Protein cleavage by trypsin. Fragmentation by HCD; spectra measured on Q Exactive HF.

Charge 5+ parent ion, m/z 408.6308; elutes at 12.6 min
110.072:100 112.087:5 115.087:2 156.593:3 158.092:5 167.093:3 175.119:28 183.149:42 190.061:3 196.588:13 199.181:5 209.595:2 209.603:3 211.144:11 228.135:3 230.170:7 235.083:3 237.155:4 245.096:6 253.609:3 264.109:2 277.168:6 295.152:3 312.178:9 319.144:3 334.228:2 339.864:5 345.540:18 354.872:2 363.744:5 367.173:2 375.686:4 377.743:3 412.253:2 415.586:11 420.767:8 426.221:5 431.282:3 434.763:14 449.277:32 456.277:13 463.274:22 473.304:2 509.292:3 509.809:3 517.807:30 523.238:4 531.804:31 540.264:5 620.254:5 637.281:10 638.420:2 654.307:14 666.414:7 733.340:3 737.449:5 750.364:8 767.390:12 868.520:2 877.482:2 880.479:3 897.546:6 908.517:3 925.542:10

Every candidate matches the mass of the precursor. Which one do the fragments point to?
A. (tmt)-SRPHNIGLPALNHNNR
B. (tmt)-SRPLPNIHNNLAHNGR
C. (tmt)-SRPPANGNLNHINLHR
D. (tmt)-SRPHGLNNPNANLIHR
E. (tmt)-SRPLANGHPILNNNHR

Answer: E

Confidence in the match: near certain
Peak assignments: 110.07 imm(H), 112.09 imm(R-NH3), 156.59 y2²⁺, 158.09 y1-NH3, 175.12 y1, 183.15 internal PL-CO, 211.14 internal PL, 228.14 internal LN, 230.17 whole tag, 237.16 b2²⁺, 277.17 b3-NH3²⁺, 295.15 y2-NH3, 312.18 y2, 319.14 y5-NH3²⁺, 354.87 b8³⁺, 375.69 y6-NH3²⁺, 377.74 b5²⁺, 426.22 y3, 434.76 b6²⁺, 456.28 b2-NH3, 463.27 b7²⁺, 473.30 b2, 523.24 y4-NH3, 531.80 b8²⁺, 540.26 y4, 637.28 y5-NH3, 654.31 y5, 666.41 b4-NH3, 737.45 b5-NH3, 750.36 y6-NH3, 767.39 y6, 868.52 b6, 880.48 y7, 897.55 a7, 908.52 b7-NH3, 925.54 b7